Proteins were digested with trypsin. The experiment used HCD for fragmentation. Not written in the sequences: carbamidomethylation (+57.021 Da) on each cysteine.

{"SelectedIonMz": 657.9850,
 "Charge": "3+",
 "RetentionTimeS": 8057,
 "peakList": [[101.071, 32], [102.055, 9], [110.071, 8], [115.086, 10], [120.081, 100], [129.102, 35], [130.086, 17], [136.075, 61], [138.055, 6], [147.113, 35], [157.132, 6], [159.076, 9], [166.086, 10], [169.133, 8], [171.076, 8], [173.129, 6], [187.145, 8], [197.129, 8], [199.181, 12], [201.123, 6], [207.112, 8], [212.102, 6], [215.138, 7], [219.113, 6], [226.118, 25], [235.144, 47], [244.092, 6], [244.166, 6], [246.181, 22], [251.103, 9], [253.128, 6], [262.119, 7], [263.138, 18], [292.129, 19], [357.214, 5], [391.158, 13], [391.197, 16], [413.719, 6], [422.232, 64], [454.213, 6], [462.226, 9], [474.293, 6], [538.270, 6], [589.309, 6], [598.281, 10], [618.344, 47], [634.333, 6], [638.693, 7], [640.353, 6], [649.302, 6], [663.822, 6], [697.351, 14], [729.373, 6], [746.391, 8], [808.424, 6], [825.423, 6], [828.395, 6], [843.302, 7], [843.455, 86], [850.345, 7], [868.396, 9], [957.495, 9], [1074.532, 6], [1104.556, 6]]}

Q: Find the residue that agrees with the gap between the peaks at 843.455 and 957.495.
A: Taking the difference yields 114.040, in agreement with asparagine (N), residue mass 114.043.

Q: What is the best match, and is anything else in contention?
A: {"VYQFDQSFNPQGSVEVK": "99%"}

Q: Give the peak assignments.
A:
- F immonium, 120.081
- y8, 843.455
- y8++, 422.232
- Y immonium, 136.075
- a2, 235.144
- y6, 618.344
- y1, 147.113
- y1-H2O, 129.102
- Q immonium, 101.071
- int PQ, 226.118
- y2, 246.181
- int YQ, 292.129
- b2, 263.138
- y1-NH3, 130.086
- b3, 391.197
- int QFD, 391.158
- int PQGSVE, 598.281
- y9, 957.495
- E immonium, 102.055
- int FN, 262.119
- int DQ, 244.092
- y10, 1104.556
- int NP, 212.102
- y8-NH3++, 413.719
- y7-NH3, 729.373
- y4, 474.293
- b4, 538.270
- y3-H2O, 357.214

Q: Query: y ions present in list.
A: y1, y2, y4, y6, y8, y9 and y10.

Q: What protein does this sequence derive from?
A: Leucine-rich repeat-containing protein 7 (LRRC7, Q96NW7), residues 1027 to 1043.

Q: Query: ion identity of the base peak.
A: For m/z 120.081, the assignment is F immonium: the immonium ion of phenylalanine.